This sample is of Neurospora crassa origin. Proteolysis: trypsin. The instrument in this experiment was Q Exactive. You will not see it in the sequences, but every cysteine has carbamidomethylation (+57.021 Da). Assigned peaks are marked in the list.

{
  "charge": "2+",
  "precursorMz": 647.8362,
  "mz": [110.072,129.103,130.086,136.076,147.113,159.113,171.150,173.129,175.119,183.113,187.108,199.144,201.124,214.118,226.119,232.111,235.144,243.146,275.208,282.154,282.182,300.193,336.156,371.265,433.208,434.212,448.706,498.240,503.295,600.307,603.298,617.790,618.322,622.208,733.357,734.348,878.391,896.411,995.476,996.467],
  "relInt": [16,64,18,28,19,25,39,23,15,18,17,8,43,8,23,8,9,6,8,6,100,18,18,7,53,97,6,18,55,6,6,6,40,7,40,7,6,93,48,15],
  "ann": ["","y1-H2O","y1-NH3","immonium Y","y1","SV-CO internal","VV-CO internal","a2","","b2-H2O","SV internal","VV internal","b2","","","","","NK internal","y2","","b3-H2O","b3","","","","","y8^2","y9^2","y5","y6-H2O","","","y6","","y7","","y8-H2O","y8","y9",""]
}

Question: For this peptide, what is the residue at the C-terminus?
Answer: Lysine, K.

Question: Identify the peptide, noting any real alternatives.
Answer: LSVVYDDGGNKK
Estimated probability: 0.99

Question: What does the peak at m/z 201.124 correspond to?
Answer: For m/z 201.124, the assignment is b2: the first 2 residues (LS), charge 1+.